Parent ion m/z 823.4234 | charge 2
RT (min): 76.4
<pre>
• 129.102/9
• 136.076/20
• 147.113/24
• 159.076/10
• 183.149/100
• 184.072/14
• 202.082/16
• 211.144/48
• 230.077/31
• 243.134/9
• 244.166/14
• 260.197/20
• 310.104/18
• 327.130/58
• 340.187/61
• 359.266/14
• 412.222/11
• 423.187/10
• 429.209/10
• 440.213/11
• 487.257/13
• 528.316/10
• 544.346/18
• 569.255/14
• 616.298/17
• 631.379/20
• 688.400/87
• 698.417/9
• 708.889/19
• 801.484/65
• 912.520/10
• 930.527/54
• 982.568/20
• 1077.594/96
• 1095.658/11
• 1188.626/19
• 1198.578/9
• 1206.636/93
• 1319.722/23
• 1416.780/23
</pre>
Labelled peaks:
* 129.102 = y1-H2O
* 147.113 = y1
* 183.149 = int. PI-CO
* 202.082 = a2
* 211.144 = int. PI
* 230.077 = b2
* 243.134 = int. IE
* 260.197 = y2
* 310.104 = b3-NH3
* 327.130 = b3
* 340.187 = int. PIE
* 359.266 = y3
* 412.222 = a4
* 423.187 = b4-NH3
* 440.213 = b4
* 487.257 = int. PIEF
* 544.346 = y5
* 569.255 = b5
* 616.298 = int. PIEFE
* 631.379 = y6
* 688.400 = y7
* 708.889 = y13^2
* 801.484 = y8
* 912.520 = y9-H2O
* 930.527 = y9
* 1077.594 = y10
* 1188.626 = y11-H2O
* 1206.636 = y11
* 1319.722 = y12
* 1416.780 = y13
Best hit: NDPIEFELGSGQVIK, probability 99%
Mods: none
Intensity explained: 89%
Bond coverage: 12 of 14
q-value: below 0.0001
Protein: peptidylprolyl isomerase (FKBP15-2, A0A3Q7I1I2)
Neutral mass: 1644.832 Da
Order not fixed by the main ion series: N1-D2, G11-Q12

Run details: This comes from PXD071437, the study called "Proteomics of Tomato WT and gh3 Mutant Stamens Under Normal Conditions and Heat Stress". Source species: Solanum lycopersicum. Experimental condition: strain: Micro-Tom; material: stamens from 10 mm floral buds. Peptides were generated by digestion with trypsin. For these measurements the instrument was Q Exactive.